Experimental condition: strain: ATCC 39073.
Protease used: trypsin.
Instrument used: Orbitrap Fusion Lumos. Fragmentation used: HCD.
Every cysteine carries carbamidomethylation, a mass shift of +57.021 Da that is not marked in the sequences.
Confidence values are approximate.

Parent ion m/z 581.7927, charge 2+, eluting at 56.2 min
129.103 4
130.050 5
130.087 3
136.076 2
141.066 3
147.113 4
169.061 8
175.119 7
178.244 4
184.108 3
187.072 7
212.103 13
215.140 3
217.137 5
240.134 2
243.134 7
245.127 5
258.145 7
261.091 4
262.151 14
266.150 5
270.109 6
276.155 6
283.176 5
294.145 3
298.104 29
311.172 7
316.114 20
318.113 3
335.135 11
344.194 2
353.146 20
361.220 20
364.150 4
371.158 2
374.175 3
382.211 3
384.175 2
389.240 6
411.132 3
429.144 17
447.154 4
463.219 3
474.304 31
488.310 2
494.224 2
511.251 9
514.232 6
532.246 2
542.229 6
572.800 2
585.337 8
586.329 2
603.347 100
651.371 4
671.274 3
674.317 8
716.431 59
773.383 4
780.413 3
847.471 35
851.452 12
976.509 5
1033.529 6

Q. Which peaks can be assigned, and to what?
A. y1 +R at 175.119, y2 +S at 262.151, y3 +V at 361.220, y4 +I at 474.304, y5 +E at 603.347, y6 +I at 716.431, y7 +M at 847.471, y8 +E at 976.509, y9 +G at 1033.529, b2 +EG at 187.072, b3 +E at 316.114, b4 +M at 447.154, y2-NH3 at 245.127, y3-NH3 at 344.194, y5-H2O at 585.337, b2-H2O at 169.061, b3-H2O at 298.104, b4-H2O at 429.144, b5-H2O at 542.229, b6-H2O at 671.274, internal IE-CO at 215.140, internal IE at 243.134, internal EM at 261.091, internal GEM at 318.113, internal EMI at 374.175

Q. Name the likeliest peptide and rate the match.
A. {"EGEMIEIVSR": "99%"}

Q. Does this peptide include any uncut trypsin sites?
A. The peptide contains none.